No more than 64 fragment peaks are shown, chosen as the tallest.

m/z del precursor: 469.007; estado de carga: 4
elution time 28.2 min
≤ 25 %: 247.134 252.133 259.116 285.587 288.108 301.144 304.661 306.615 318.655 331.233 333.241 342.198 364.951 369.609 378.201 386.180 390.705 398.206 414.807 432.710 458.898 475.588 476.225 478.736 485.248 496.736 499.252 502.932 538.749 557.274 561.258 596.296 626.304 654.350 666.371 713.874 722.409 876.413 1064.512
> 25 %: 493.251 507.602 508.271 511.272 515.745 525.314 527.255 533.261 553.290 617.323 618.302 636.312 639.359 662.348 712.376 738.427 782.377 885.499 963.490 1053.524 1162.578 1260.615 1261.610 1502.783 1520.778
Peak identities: 331.233 is y3 | 525.314 is y5 | 639.359 is y6 | 738.427 is y7 | 885.499 is y8 | 712.376 is y13++ | 1520.778 is y14 | 507.602 is y14+++ | 553.290 is y10-H2O++ | 617.323 is y11-H2O++ | 1502.783 is y14-H2O | 386.180 is internal-THF | 398.206 is internal-PTAQ | 485.248 is internal-THFV | 499.252 is internal-PTAQT | 636.312 is internal-PTAQTH
First choice: AAPIPTAQTHFVNGHALK
Probability correct: 0.90
Modified residues: none
Elemental formula: C85H133N25O23
Calculated monoisotopic mass: 1872.0006 Da
Intensity explained: 34%
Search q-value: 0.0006
Residues whose order the peaks leave open: A1-I4, T6-H10, G14-H15, A16-K18

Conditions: The biological material was derived from Caulobacter vibrioides NA1000. Conditions of this sample: strain: NA1000; material: whole cells. Digestion of the proteins employed trypsin. Instrument of acquisition: timsTOF Pro.